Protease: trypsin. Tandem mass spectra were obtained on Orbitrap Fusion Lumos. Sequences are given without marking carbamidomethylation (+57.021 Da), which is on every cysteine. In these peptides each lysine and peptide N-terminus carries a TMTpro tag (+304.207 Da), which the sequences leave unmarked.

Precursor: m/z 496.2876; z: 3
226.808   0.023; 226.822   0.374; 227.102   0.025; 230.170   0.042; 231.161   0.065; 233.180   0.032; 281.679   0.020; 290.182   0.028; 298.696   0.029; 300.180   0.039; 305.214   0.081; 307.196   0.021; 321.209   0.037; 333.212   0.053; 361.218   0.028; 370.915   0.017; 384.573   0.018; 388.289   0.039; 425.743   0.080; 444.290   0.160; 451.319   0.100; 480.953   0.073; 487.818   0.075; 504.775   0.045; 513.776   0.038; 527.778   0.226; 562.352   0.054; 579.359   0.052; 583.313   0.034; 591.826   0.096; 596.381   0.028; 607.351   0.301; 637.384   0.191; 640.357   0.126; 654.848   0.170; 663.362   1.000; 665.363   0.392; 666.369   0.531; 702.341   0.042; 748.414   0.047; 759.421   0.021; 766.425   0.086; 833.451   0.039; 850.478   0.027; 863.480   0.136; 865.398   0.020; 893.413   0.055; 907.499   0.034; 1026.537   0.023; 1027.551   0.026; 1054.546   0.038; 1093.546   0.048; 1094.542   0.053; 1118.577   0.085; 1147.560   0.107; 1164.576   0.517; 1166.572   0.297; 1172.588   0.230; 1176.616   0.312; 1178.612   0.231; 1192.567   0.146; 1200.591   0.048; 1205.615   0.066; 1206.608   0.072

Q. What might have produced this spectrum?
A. RYPEGT[Formyl]K [probable, 90%]

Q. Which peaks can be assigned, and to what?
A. 451.319 = y1 | 637.384 = y3 | 766.425 = y4 | 863.480 = y5 | 1026.537 = y6 | 513.776 = y6++ | 231.161 = b1++ | 361.218 = b3++ | 850.478 = b4 | 425.743 = b4++ | 907.499 = b5 | 562.352 = y2-H2O | 281.679 = y2-H2O++ | 748.414 = y4-H2O | 504.775 = y6-H2O++ | 607.351 = b2-NH3 | 833.451 = b4-NH3 | 596.381 = a2 | 305.214 = cleaved tag